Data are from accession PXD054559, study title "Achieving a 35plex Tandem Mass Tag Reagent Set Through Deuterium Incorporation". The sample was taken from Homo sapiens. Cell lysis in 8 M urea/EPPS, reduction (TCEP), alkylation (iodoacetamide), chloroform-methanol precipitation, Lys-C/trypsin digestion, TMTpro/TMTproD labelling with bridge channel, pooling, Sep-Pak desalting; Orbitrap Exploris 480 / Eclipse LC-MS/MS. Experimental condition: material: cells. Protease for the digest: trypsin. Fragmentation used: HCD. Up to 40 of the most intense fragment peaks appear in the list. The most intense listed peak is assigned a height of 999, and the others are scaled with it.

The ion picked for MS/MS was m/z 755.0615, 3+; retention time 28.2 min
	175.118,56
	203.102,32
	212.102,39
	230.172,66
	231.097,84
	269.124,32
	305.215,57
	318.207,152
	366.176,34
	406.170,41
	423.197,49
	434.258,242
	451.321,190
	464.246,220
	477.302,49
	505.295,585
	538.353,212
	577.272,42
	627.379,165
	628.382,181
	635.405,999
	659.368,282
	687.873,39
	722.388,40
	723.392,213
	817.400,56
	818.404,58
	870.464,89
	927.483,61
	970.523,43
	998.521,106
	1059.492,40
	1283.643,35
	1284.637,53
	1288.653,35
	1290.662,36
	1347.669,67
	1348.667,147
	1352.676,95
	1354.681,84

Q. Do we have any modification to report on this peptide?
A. Yes, it is modified: a TMTpro tag on the N-terminus and a TMTpro tag on K17.

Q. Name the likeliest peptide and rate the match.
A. [TMTpro]-EAPGPNGATEEDGVPSK[TMTpro] (prob. 0.99)

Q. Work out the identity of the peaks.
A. 203.102 = internal-TE-CO, 212.102 = internal-PN, 231.097 = internal-TE, 269.124 = internal-GPN, 305.215 = whole tag, 318.207 = y3++, 366.176 = internal-PGPN, 423.197 = internal-PGPNG, 434.258 = b1, 451.321 = y1, 477.302 = a2, 505.295 = b2, 538.353 = y2, 635.405 = y3, 659.368 = b4, 870.464 = b6, 927.483 = b7, 970.523 = a8, 998.521 = b8

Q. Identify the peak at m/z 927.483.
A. Ion: b7. m/z: 927.483. Corresponds to the first 7 residues (EAPGPNG), charge 1+.

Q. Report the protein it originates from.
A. Choline-phosphate cytidylyltransferase A (PCYT1A, P49585), residues 17 to 33.

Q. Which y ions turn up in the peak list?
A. y1, y2 and y3.

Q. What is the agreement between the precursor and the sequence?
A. Computed m/z 755.0614, giving +0.1 ppm error.